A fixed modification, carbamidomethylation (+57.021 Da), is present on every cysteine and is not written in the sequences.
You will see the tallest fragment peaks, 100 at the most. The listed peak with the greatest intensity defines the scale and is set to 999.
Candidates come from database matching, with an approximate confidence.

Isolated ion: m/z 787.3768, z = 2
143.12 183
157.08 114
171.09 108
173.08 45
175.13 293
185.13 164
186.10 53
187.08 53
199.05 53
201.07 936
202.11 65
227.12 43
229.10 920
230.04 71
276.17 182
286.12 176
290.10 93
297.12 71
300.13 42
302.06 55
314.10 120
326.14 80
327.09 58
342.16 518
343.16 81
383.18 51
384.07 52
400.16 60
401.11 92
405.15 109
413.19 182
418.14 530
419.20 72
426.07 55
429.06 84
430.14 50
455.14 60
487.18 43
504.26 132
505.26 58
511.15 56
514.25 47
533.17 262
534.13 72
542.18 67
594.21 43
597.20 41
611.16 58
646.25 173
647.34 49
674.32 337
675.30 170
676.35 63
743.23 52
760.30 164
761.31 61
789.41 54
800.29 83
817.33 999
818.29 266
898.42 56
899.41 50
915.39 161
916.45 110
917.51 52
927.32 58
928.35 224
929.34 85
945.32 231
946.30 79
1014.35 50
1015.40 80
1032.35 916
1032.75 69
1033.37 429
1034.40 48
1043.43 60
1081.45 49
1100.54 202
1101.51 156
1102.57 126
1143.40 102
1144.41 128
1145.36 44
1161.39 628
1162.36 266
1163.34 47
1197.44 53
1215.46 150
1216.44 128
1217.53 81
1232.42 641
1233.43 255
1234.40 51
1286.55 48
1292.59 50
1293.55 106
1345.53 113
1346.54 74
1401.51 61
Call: DILAESQGNLDQDR (firm)
PTMs: none; Theoretical neutral mass: 1572.7380 Da; Mass error: +0.7 ppm; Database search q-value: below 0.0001; Protein: Protein serine/threonine phosphatase (Tery_3509, Q10YS5); Organism: Trichodesmium erythraeum; Precursor neutral mass: 1572.739 Da; Residues the ladder does not order: D1-I2
Matched peaks:
| m/z | ion |
|---|---|
| 157.08 | y1-H2O+ |
| 175.13 | y1+ |
| 201.07 | a2+ |
| 229.10 | b2+ |
| 290.10 | y2+ |
| 314.10 | a3+ |
| 342.16 | b3+ |
| 401.11 | y3-NH3+ |
| 413.19 | b4+ |
| 418.14 | y3+ |
| 419.20 | y3+ isotope |
| 514.25 | a5+ |
| 533.17 | y4+ |
| 534.13 | y4+ isotope |
| 542.18 | b5+ |
| 611.16 | b6-H2O+ |
| 646.25 | y5+ |
| 647.34 | y5+ isotope |
| 743.23 | y6-NH3+ |
| 760.30 | y6+ |
| 761.31 | y6+ isotope |
| 800.29 | y7-NH3+ |
| 817.33 | y7+ |
| 818.29 | y7+ isotope |
| 927.32 | y8-H2O+ |
| 928.35 | b9+ |
| 929.34 | b9+ isotope |
| 945.32 | y8+ |
| 946.30 | y8+ isotope |
| 1014.35 | y9-H2O+ |
| 1015.40 | y9-NH3+ |
| 1032.35 | y9+ |
| 1143.40 | y10-H2O+ |
| 1144.41 | y10-NH3+ |
| 1145.36 | y10-NH3+ isotope |
| 1161.39 | y10+ |
| 1162.36 | y10+ isotope |
| 1215.46 | y11-NH3+ |
| 1216.44 | y11-NH3+ isotope |
| 1232.42 | y11+ |
| 1233.43 | y11+ isotope |
| 1345.53 | y12+ |
| 1346.54 | y12+ isotope |

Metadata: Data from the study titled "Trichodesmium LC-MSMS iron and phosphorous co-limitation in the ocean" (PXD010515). The specimen is from Trichodesmium erythraeum IMS101. Experimental condition: strain: IMS101. For digestion, trypsin was used. The mass spectrometer was Orbitrap Fusion. Fragment tolerance: 0.5 m/z.